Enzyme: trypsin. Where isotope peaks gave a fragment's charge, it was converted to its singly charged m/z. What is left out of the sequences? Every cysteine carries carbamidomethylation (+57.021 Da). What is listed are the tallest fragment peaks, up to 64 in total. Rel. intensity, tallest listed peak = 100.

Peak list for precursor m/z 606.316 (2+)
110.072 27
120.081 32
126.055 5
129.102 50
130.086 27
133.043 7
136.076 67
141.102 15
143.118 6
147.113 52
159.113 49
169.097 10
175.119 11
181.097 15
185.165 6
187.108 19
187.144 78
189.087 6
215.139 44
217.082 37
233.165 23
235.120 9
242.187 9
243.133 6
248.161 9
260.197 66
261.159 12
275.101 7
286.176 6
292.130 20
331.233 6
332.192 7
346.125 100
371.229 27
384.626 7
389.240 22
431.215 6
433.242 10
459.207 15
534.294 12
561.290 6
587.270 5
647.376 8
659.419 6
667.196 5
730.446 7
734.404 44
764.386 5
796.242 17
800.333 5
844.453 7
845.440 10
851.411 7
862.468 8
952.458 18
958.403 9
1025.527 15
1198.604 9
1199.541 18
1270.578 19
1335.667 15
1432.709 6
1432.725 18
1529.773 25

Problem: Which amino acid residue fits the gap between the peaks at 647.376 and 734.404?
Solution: A difference of 87.028 is observed; it matches serine (S), residue mass 87.032.

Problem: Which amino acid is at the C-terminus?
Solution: K, that is, lysine.

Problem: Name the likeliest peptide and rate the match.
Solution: SVYQSLTTNAK
Confidence in the match: very high

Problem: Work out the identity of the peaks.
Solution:
147.113,y1
332.192,y3
433.242,y4
534.294,y5
647.376,y6
734.404,y7
862.468,y8
1025.527,y9
187.108,b2
129.102,y1-18
130.086,y1-17
844.453,y8-18
845.440,y8-17
169.097,b2-18
159.113,a2
136.076,Y immonium

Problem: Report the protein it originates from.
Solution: Origin recognition complex subunit 2 (LOC118268593, A0A9R0D3S1, Spodoptera frugiperda), residues 456 to 466.